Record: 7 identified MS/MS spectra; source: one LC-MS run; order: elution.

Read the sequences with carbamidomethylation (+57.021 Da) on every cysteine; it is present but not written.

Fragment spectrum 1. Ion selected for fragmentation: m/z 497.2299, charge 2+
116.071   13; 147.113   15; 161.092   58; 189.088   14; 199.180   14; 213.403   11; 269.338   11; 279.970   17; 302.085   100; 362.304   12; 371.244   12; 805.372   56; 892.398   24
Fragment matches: 147.113 y1 +K | 805.372 y6 | 892.398 y7 +S | 189.088 b2 +TS | 161.092 a2
Hits:
1. TSDDEWIK (confidence 90%)
PTMs: none
Matched intensity: 47%
Bonds covered: 3 of 7
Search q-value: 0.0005
Precursor neutral mass: 992.445 Da

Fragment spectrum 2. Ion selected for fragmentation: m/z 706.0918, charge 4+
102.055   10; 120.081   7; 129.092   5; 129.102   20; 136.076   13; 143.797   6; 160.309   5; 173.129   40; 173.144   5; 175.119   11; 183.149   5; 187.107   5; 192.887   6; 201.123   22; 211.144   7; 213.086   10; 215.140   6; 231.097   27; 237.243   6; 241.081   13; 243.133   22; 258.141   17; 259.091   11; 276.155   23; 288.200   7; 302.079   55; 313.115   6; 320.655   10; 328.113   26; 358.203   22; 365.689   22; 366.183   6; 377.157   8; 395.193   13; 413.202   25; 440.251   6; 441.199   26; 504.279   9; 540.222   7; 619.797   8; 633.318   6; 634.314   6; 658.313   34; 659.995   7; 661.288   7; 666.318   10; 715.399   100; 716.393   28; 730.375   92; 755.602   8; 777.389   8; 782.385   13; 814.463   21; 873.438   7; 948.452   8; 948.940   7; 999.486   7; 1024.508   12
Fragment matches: 276.155 y2 +EK | 715.399 y6 | 358.203 y6^2 | 814.463 y7 +V | 873.438 y15^2 | 1024.508 y18^2 +TNS | 259.091 b2 +EE | 129.102 y1-H2O | 258.141 y2-H2O | 241.081 b2-H2O | 328.113 b3-H2O | 441.199 b4-H2O | 102.055 a1 | 231.097 a2 | 440.251 internal-PVKD
Hits:
1. EESIESVTNSTSKEEDEIVPVKDEK (confidence 90%)
PTMs: none
Matched intensity: 36%
Bonds covered: 6 of 24
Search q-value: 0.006
Precursor neutral mass: 2820.338 Da

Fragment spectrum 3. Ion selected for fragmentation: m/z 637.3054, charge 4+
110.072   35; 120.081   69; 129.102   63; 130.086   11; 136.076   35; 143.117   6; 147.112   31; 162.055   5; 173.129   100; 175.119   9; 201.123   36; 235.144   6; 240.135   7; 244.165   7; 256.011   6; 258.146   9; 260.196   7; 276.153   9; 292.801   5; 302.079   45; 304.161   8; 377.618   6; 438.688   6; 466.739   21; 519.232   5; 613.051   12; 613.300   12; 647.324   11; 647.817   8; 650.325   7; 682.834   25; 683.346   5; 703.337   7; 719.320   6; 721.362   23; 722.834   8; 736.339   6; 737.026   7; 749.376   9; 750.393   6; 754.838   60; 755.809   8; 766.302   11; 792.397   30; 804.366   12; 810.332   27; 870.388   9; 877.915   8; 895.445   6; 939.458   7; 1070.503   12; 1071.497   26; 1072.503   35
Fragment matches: 175.119 y1 +R | 304.161 y2 +E | 810.332 y6 | 719.320 y11^2 | 754.838 y12^2 +A | 804.366 y13^2 +V | 877.915 y14^2 +F | 650.325 b6 | 721.362 b7 +A | 792.397 b8 +A | 939.458 b9 +F | 613.300 b17^3 | 722.834 y12-CH4SO^2 | 110.072 imm H | 120.081 imm F
Hits:
1. AQHEIAAAFVADRNELTEM(ox)EER (confidence 90%)
PTMs: oxidation on M19
Matched intensity: 34%
Bonds covered: 10 of 21
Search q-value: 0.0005
Precursor neutral mass: 2545.192 Da

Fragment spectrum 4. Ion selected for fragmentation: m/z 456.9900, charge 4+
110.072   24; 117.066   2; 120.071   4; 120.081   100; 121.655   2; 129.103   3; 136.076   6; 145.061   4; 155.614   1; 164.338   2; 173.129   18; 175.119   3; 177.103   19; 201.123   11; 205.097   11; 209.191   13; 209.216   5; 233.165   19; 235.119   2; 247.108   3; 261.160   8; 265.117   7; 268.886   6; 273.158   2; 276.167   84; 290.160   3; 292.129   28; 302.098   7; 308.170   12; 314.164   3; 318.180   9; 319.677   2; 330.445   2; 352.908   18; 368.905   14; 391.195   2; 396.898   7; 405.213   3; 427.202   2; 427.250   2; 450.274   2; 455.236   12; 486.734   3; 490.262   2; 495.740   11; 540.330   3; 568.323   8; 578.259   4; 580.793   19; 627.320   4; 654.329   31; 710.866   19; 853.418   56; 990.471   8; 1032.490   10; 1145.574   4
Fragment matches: 175.119 y1 +R | 276.167 y2 +T | 391.195 y3 +D | 490.262 y4 +V | 627.320 y5 +H | 314.164 y5^2 | 853.418 y7 +PE | 990.471 y8 +H | 495.740 y8^2 | 580.793 y10^2 +GI | 654.329 y11^2 +F | 710.866 y12^2 +L | 201.123 b2 +IS | 405.213 b4 +GF | 486.734 y8-H2O^2 | 173.129 a2 | 117.066 internal-SG-CO | 145.061 internal-SG | 177.103 internal-GF-CO | 205.097 internal-GF | 233.165 internal-FL-CO | 235.119 internal-HP | 261.160 internal-FL | 292.129 internal-SGF | 308.170 internal-GIH | 318.180 internal-GFL | 578.259 internal-PEHVD | 110.072 imm H | 120.081 imm F
Hits:
1. ISGFLFGIHPEHVDTR (confidence 99%)
PTMs: none
Matched intensity: 78%
Bonds covered: 11 of 15
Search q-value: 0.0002
Precursor neutral mass: 1823.931 Da

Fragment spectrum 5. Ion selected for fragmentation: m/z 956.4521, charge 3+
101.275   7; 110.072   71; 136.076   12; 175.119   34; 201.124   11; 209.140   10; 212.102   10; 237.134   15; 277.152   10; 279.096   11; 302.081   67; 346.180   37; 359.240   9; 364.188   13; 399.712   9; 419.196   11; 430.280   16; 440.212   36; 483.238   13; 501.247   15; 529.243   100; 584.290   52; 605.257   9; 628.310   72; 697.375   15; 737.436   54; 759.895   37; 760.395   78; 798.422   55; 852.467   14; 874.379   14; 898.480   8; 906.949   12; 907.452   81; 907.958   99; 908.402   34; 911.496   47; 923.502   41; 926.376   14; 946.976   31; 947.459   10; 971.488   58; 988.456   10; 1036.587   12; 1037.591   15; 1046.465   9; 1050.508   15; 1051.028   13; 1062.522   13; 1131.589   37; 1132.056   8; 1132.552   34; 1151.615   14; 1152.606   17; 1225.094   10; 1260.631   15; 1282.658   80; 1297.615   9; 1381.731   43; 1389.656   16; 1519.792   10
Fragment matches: 175.119 y1 +R | 346.180 y3 +NG | 483.238 y4 +H | 584.290 y5 +T | 697.375 y6 +I | 798.422 y7 +T | 399.712 y7^2 | 911.496 y8 +I | 1131.589 y10 +GY | 1260.631 y11 +E | 1389.656 y12 +E | 971.488 y17^2 | 1050.508 y19^2 +GT | 1132.056 y20^2 +Y | 1225.094 y22^2 +GE | 419.196 b4 | 605.257 b6 +GE | 926.376 b9 +YGT | 440.212 internal-PNID | 110.072 imm H | 136.076 imm Y
Hits:
1. LGTM(ox)GEYGTPNIDIEEGYITITHNGR (confidence 99%)
PTMs: oxidation on M4
Matched intensity: 33%
Bonds covered: 14 of 25
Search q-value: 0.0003
Precursor neutral mass: 2866.334 Da
Likely interfering peptide: DYIHVMDLADGHIAALR (2+, m/z 955.49): 279.096 b2 | 359.240 y3 | 430.280 y4 | 529.243 b4 | 628.310 b5 | 737.436 y7 | 852.467 y8 | 874.379 b7 | 923.502 y9 | 1036.587 y10 | 1151.615 y11 | 1282.658 y12 | 1381.731 y13

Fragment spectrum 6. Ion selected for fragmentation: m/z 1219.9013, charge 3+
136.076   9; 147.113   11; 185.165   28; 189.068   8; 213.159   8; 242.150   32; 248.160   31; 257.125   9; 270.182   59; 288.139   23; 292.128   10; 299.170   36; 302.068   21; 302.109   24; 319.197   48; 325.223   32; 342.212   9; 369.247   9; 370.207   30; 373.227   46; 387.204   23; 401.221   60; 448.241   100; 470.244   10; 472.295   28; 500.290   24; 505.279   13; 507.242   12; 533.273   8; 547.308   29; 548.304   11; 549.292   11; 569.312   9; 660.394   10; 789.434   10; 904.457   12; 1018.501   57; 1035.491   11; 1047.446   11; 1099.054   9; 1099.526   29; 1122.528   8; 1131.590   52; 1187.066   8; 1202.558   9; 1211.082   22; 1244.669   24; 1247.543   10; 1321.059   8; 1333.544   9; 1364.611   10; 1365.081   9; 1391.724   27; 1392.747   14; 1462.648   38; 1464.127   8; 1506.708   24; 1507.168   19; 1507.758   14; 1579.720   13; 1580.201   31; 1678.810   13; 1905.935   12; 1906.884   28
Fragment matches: 147.113 y1 +K | 507.242 y5 | 1047.446 y20^2 | 1247.543 y24^2 | 1321.059 y25^2 +F | 1364.611 y26^2 +S | 1462.648 y28^2 +PV | 1579.720 y30^2 +FS | 213.159 b2 +VL | 270.182 b3 +G | 401.221 b4 +M | 500.290 b5 +V | 185.165 a2 | 373.227 a4 | 472.295 a5 | 288.139 internal-GMV
Hits:
1. VLGMVFSPVSFDSTPSSLQENEGQENGDKASGESK (confidence 90%)
PTMs: none
Matched intensity: 28%
Bonds covered: 11 of 34
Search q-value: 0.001
Precursor neutral mass: 3656.682 Da

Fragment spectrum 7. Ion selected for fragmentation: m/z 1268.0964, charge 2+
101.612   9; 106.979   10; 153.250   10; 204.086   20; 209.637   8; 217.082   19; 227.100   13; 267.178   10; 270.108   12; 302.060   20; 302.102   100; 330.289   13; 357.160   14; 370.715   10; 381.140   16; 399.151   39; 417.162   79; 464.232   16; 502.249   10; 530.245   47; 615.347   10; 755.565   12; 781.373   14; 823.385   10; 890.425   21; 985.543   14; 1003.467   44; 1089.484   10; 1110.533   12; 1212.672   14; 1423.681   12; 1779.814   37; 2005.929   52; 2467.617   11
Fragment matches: 464.232 y4 | 781.373 y7 +SMV | 1110.533 y10 +TDI | 1423.681 y13 +ALE | 890.425 y16^2 +PCV | 2005.929 y18 +PE | 1003.467 y18^2 | 417.162 b4 | 530.245 b5 +I | 270.108 b3-H2O | 399.151 b4-H2O | 502.249 a5 | 217.082 internal-SE | 227.100 internal-PE | 357.160 internal-PCV
Hits:
1. EASEIPEPCVALETDISMVSTEK (confidence 90%)
PTMs: only the fixed ones
Matched intensity: 54%
Bonds covered: 7 of 22
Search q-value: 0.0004
Precursor neutral mass: 2534.178 Da

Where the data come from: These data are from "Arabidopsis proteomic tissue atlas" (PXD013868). This one is from Arabidopsis thaliana. Recorded for this sample: strain: Columbia-0; genotype: wild type. Digestion was done with trypsin. Run on Q Exactive HF, fragmented with HCD.